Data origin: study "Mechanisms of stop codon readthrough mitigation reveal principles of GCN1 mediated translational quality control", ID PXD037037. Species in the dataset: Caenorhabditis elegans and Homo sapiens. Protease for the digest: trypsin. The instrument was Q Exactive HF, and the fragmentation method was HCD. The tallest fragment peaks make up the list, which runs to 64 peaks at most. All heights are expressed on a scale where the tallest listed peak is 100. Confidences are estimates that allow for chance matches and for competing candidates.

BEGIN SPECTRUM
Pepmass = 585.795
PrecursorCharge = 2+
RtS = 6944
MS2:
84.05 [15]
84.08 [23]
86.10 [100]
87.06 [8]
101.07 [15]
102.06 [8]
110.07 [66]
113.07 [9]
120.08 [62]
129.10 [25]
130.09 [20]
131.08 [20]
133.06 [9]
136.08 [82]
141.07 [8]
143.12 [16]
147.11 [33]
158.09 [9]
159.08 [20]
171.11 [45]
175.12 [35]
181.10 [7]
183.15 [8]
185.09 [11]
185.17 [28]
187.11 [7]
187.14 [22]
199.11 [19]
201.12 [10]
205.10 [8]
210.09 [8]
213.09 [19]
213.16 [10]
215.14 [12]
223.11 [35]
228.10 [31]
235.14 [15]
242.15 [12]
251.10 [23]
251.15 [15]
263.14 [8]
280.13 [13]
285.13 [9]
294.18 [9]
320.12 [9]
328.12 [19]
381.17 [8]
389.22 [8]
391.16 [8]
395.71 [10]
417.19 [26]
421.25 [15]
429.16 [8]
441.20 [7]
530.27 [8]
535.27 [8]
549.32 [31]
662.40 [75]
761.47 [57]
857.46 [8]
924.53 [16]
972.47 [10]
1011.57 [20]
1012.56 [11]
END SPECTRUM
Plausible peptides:
1. TPDDIVLHFN - 98%
PTMs: none
Monoisotopic mass: 1169.5717 Da
Matched intensity: 31%
Bonds covered: 7 of 9
Observed mass: 1169.575 Da
Cleavage: one end was not made by the enzyme
Peak identities: 133.06 is y1; 280.13 is y2; 417.19 is y3; 530.27 is y4; 972.47 is y8; 535.27 is y9^2; 199.11 is b2; 429.16 is b4; 181.10 is b2-H2O; 171.11 is a2; 328.12 is internal PDD; 441.20 is internal PDDI; 86.10 is immonium L/I; 87.06 is immonium N; 110.07 is immonium H; 120.08 is immonium F